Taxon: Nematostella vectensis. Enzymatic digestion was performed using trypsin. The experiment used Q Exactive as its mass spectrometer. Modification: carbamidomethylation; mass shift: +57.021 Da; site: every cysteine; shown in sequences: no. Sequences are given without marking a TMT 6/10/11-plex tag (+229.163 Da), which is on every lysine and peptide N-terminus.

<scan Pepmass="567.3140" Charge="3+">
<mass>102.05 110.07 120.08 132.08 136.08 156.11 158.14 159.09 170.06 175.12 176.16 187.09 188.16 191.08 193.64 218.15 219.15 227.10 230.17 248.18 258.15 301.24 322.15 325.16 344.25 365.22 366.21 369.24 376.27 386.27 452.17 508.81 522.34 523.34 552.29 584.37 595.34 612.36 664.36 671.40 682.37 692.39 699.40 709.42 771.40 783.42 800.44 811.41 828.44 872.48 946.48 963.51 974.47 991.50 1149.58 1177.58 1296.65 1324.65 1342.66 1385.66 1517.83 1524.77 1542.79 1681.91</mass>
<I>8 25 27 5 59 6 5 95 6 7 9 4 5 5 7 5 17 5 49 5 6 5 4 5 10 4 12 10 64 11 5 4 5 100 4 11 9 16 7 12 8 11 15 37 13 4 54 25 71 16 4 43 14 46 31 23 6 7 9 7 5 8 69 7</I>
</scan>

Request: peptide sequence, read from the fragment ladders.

Neutral mass 1698.920 Da (precursor m/z 567.3140, 3+).

y series, reading in from the C-terminus, initial value water plus a proton (19.018):
y1 376.27: +357.25 = K(+229.16)
y2 523.34: +147.07 = F
y3 709.42: +186.08 = W
y4 872.48: +163.06 = Y
Subtracting the last y ion from MH+: 827.45 = a gap, not read here

We read the b series from the N-terminus, starting from a proton (1.007):
b1 386.27: +385.26 = R with the terminal +229.16
b3 612.36: +226.09 = perhaps E + P (order unknown)
b4 699.40: +87.04 = S
b5 828.44: +129.04 = E
b6 991.50: +163.06 = Y
b7 1177.58: +186.08 = W
b8 1324.65: +147.07 = F
Whole peptide (MH+, less water) minus the last b ion: 357.27 = K(+229.16)

Together the steps give R<gap 226.09>SEYWFK, with each open stretch written as its mass.

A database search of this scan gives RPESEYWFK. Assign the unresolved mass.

The gap of 226.09 is PE, calculated 226.095.
Calculated mass 1698.914 Da; observed 1698.920 Da.

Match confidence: firm
What each peak is: 376.27 -> y(1), 523.34 -> y(2), 709.42 -> y(3), 872.48 -> y(4), 386.27 -> b(1), 193.64 -> b(1)++, 612.36 -> b(3), 699.40 -> b(4), 828.44 -> b(5), 991.50 -> b(6), 1177.58 -> b(7), 1324.65 -> b(8), 692.39 -> y(3)-NH3, 1296.65 -> y(8)-H2O, 595.34 -> b(3)-NH3, 682.37 -> b(4)-NH3, 811.41 -> b(5)-NH3, 974.47 -> b(6)-NH3, 584.37 -> a(3), 671.40 -> a(4), 800.44 -> a(5), 963.51 -> a(6), 1149.58 -> a(7), 227.10 -> int PE, 102.05 -> Imm-E, 120.08 -> Imm-F, 136.08 -> Imm-Y, 159.09 -> Imm-W, 230.17 -> tag ion